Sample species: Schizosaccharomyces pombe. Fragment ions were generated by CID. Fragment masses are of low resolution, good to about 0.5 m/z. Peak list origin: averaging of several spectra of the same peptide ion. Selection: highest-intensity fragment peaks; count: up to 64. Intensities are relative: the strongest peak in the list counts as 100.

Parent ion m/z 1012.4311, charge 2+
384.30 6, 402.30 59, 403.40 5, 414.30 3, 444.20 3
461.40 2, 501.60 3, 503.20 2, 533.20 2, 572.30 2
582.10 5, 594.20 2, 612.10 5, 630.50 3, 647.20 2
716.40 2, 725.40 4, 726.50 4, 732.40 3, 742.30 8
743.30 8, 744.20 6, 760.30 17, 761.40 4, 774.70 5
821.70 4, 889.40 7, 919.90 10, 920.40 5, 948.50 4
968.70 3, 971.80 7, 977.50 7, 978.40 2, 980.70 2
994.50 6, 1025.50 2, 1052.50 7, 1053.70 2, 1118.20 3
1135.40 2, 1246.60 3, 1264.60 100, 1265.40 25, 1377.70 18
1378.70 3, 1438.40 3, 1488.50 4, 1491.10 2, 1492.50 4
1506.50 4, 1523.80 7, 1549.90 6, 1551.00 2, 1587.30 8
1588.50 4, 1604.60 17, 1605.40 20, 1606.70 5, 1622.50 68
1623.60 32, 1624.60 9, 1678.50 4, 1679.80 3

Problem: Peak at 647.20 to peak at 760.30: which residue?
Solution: A residue mass of 113.08, that of leucine or isoleucine (L/I), matches the observed gap of 113.10.

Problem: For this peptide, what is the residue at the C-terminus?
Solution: Lysine (K)

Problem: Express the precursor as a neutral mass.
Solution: Mass (neutral) 2022.848 Da, computed as (m/z − 1.00728) × 2.

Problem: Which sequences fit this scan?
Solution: NAC[Carbamidomethyl]EGDLPDYDSDAVPGTK
Estimated confidence: 99%

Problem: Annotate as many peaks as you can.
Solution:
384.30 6 [y4-H2O], 402.30 59 [y4], 403.40 5 [y4 isotope], 414.30 3 [?], 444.20 3 [?]
461.40 2 [?], 501.60 3 [?], 503.20 2 [?], 533.20 2 [?], 572.30 2 [y6]
582.10 5 [?], 594.20 2 [?], 612.10 5 [?], 630.50 3 [?], 647.20 2 [b6]
716.40 2 [?], 725.40 4 [?], 726.50 4 [?], 732.40 3 [a7], 742.30 8 [b7-H2O]
743.30 8 [?], 744.20 6 [?], 760.30 17 [b7], 761.40 4 [b7 isotope], 774.70 5 [?]
821.70 4 [?], 889.40 7 [y9], 919.90 10 [y17++], 920.40 5 [?], 948.50 4 [?]
968.70 3 [?], 971.80 7 [?], 977.50 7 [?], 978.40 2 [?], 980.70 2 [?]
994.50 6 [?], 1025.50 2 [?], 1052.50 7 [y10], 1053.70 2 [y10 isotope], 1118.20 3 [?]
1135.40 2 [b10], 1246.60 3 [y12-H2O], 1264.60 100 [y12], 1265.40 25 [y12 isotope], 1377.70 18 [y13]
1378.70 3 [y13 isotope], 1438.40 3 [?], 1488.50 4 [?], 1491.10 2 [?], 1492.50 4 [?]
1506.50 4 [b14-NH3], 1523.80 7 [?], 1549.90 6 [?], 1551.00 2 [?], 1587.30 8 [?]
1588.50 4 [?], 1604.60 17 [b15-H2O], 1605.40 20 [b15-H2O isotope], 1606.70 5 [?], 1622.50 68 [b15]
1623.60 32 [b15 isotope], 1624.60 9 [?], 1678.50 4 [?], 1679.80 3 [?]